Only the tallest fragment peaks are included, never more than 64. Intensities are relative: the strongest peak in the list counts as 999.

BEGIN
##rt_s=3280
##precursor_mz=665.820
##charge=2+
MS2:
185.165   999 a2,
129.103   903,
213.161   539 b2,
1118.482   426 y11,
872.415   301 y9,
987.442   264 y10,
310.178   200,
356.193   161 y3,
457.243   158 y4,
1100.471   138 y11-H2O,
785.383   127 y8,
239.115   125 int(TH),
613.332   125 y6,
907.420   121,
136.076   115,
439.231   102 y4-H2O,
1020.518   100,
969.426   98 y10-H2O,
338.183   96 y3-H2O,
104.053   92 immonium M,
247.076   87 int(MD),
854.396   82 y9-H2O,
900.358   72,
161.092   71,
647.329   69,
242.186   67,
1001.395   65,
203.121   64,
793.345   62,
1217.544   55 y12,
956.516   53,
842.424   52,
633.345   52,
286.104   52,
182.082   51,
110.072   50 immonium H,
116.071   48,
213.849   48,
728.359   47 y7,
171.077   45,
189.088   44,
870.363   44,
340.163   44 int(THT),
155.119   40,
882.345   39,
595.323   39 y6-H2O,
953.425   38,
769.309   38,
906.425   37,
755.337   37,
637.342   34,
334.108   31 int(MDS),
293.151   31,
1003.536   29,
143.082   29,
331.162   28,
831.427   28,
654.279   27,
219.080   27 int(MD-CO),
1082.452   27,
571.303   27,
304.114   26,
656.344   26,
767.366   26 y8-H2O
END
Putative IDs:
- IVMDSGDGVTHTV, confident
Chemical formula: C55H91N15O21S
Calculated mass: 1329.6235 Da
Share of listed intensity explained: 59%
Backbone bonds with an ion: 9 of 12
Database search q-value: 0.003
Observed mass: 1329.625 Da
Order taken from the database: G8-V9, H11-V13

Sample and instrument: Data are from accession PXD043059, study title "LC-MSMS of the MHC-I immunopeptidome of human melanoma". The sample analysed here came from Homo sapiens. Recorded for this sample: extract: MHC class I immunoprecipitated peptides. Was there a digestion step? No, the peptides were measured without protease treatment. The instrument in this experiment was orbitrap.